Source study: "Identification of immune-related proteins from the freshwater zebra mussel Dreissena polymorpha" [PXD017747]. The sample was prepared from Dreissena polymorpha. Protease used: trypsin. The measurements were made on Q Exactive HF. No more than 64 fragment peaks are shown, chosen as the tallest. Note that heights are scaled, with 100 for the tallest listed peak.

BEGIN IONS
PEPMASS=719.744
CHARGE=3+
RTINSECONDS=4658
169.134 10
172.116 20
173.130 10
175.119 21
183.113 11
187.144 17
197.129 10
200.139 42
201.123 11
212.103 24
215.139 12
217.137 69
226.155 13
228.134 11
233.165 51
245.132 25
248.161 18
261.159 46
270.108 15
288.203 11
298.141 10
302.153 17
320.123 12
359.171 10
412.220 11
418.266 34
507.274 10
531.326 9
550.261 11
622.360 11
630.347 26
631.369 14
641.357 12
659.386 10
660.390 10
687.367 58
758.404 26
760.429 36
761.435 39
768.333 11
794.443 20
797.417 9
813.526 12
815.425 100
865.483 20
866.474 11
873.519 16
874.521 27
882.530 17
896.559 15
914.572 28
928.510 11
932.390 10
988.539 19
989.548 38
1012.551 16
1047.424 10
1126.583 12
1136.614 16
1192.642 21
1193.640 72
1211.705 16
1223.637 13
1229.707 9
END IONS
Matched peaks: {"y4-NH3++": 201.123, "a2": 233.165, "y2": 248.161, "b2": 261.159, "int. GPD": 270.108, "y4": 418.266, "y6": 630.347, "y7": 687.367, "y8": 758.404, "y9-H2O": 797.417, "b7": 813.526, "y9": 815.425, "b8-H2O": 896.559, "b8": 914.572, "y10": 928.510, "b11-H2O": 1211.705, "b11": 1229.707}
Match: LFIKPTLTLDSLGAGPDGLTK, 99%
Chemical formula: C99H165N23O30; Calculated monoisotopic mass: 2156.2093 Da; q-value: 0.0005; Protein match: Uncharacterized protein (DPMN_006628, A0A9D4MVT4); Position in protein: 265-285; Taxon: Dreissena polymorpha